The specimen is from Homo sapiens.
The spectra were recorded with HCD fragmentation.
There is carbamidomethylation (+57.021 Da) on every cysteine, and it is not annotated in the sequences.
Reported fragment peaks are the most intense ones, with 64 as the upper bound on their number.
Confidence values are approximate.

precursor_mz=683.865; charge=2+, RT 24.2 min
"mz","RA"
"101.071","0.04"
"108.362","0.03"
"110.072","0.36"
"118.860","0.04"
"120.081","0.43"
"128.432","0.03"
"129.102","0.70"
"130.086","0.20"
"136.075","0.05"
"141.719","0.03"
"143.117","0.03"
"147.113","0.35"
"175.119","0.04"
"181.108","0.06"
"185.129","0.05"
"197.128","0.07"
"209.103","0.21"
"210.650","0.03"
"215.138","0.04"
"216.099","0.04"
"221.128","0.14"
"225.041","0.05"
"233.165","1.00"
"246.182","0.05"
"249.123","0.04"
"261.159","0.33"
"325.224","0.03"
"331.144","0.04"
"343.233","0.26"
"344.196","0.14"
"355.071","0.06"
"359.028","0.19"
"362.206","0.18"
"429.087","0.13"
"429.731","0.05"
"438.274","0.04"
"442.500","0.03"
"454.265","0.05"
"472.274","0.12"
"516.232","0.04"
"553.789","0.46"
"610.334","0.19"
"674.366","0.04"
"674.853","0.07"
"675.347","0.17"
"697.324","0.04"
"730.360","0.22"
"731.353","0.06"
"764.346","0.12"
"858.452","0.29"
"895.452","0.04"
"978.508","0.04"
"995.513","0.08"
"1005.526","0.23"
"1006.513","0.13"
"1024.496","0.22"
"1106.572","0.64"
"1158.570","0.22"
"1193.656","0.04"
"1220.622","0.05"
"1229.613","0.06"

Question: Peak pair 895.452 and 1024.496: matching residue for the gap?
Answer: The step is 129.044; glutamate (E) has residue mass 129.043 and matches it.

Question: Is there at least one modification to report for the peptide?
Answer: Negative.

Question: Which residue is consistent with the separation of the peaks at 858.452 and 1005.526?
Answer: Gap 147.074: phenylalanine (F), residue mass 147.068.

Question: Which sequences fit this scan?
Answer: FITFKEEEPVK
Estimated probability: 0.99
Other possibilities: -

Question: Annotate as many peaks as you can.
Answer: immonium F (120.081); y1-H2O (129.102); y1-NH3 (130.086); y1 (147.113); int(PV) (197.128); int(IT) (215.138); int(TF-CO) (221.128); a2 (233.165); y2 (246.182); int(TF) (249.123); b2 (261.159); y3-H2O (325.224); y3 (343.233); b3-H2O (344.196); b3 (362.206); y7++ (429.731); y4-H2O (454.265); y4 (472.274); int(KEEE) (516.232); y9++ (553.789); y10++ (610.334); prec-H2O++ (674.853); prec-NH3++ (675.347); y6 (730.360); y7 (858.452); b7 (895.452); y8 (1005.526); b8 (1024.496); y9 (1106.572); b10 (1220.622)

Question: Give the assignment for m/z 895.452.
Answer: m/z 895.452: b7, the first 7 residues (FITFKEE), charge 1+.

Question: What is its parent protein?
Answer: Heterogeneous nuclear ribonucleoprotein D0 (HNRNPD, Q14103), residues 227 to 237; number of other genes with the same peptide: 1.